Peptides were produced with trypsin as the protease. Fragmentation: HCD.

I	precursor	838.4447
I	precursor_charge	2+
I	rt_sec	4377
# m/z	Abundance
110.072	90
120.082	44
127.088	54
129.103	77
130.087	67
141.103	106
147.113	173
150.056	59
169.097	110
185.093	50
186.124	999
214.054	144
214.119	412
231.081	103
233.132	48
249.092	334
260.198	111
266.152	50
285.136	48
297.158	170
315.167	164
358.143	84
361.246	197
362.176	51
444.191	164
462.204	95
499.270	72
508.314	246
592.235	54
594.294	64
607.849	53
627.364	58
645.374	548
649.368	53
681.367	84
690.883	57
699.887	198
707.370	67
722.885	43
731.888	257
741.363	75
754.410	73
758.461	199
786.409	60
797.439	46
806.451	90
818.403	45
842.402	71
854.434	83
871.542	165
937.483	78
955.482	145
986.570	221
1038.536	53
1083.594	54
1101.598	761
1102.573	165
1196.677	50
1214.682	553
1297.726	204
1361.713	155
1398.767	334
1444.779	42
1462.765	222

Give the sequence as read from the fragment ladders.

Precursor (2+) at m/z 838.4447: neutral mass 1674.875 Da.

y ions read from the C-terminal end; the starting point is water plus a proton (19.018):
y1 147.113: +128.095 = K
y2 260.198: +113.085 = L/I
y3 361.246: +101.048 = T
y4 508.314: +147.068 = F
y5 645.374: +137.060 = H
y6 758.461: +113.087 = L/I
y7 871.542: +113.081 = L/I
y8 986.570: +115.028 = D
y9 1101.598: +115.028 = D
y10 1214.682: +113.084 = L/I
y11 1361.713: +147.031 = M(+15.99)
y12 1462.765: +101.052 = T
Whole peptide (MH+) minus the last y ion: 213.12 = a gap that fits G + R, or N + V (order open)

The b series goes from the N-terminus, and its starting value is a proton (1.007):
b2 214.119: +213.112 = a gap that fits G + R, or N + V (order open)
b3 315.167: +101.048 = T
b4 462.204: +147.037 = M(+15.99)

Result: [gap 213.112]TM(ox)LDDLLHFTLK, incomplete where a mass is shown. L stands for leucine or isoleucine, which have the same mass.

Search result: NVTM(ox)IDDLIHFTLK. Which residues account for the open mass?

The gap of 213.112 is NV, calculated 213.111.
Whole peptide: calculated 1674.865 Da, measured 1674.875.

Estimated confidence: near certain
Interpreted peaks:
ion	m/z
a(2)	186.12
y(9)	1101.60
y(10)	1214.68
y(5)	645.37
b(2)	214.12
internal TM(ox)	249.09
y(12)-CH4SO	1398.77
y(12)++	731.89
y(4)	508.31
y(12)	1462.77
y(8)	986.57
y(11)-CH4SO	1297.73
y(6)	758.46
y(12)-CH4SO++	699.89
y(3)	361.25
y(1)	147.11
b(3)-H2O	297.16
y(7)	871.54
b(4)-H2O	444.19
b(3)	315.17
y(11)	1361.71
y(2)	260.20
internal TM(ox)-H2O	231.08
b(4)	462.20
immonium H	110.07
y(11)++	681.37
b(8)-CH4SO	854.43
y(1)-H2O	129.10
internal IHFT	499.27
y(1)-NH3	130.09
y(5)-H2O	627.36
y(9)-H2O	1083.59
y(10)++	607.85
y(11)-CH4SO++	649.37
internal TM(ox)I	362.18
y(10)-H2O	1196.68
internal HF	285.14
immonium F	120.08
y(12)-H2O++	722.89